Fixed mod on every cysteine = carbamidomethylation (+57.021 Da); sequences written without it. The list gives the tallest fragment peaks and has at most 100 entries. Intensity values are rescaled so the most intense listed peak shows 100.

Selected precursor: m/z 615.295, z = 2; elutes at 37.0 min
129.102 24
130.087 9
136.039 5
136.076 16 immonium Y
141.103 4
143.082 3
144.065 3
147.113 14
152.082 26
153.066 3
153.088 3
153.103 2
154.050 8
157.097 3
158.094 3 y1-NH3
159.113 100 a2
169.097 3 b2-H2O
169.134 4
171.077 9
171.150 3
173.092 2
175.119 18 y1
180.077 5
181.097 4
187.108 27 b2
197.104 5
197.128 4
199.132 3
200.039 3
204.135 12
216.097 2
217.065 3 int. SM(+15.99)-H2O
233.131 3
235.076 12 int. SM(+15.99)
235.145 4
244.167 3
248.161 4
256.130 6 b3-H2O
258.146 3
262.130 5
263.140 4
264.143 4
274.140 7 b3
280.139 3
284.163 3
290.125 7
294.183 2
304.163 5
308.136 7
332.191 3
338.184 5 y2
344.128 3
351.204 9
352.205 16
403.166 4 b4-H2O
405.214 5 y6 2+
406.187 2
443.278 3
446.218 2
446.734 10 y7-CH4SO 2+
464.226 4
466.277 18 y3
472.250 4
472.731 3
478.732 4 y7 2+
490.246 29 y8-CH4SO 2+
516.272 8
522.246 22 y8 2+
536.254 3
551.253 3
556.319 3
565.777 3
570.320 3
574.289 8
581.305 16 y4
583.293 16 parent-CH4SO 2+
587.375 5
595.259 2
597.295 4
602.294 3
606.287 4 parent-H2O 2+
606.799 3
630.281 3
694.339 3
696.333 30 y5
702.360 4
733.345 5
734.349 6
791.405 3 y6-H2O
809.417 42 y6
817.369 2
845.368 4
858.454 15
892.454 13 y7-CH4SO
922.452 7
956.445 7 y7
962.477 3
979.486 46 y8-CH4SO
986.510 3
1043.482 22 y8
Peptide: SVSM(+15.99)LDDKYR (high, 99%)
Modifications: oxidation on M4; Chemical formula: C51H84N14O19S; Share of listed intensity explained: 57%; Bonds covered: 8 of 9; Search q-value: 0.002; Source protein: Apolipophorin protein (I, G1UIS8); Location: 1663-1672; Precursor neutral mass: 1228.575 Da; Residues whose order the peaks leave open: S1-V2

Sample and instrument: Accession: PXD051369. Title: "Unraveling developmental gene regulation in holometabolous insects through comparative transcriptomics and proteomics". organism=Bombyx mori. Sample details: material: whole animal; time: egg, freshly laid (white); stage: egg. For digestion, trypsin was used. Fragmentation by HCD; spectra measured on Orbitrap Exploris 480.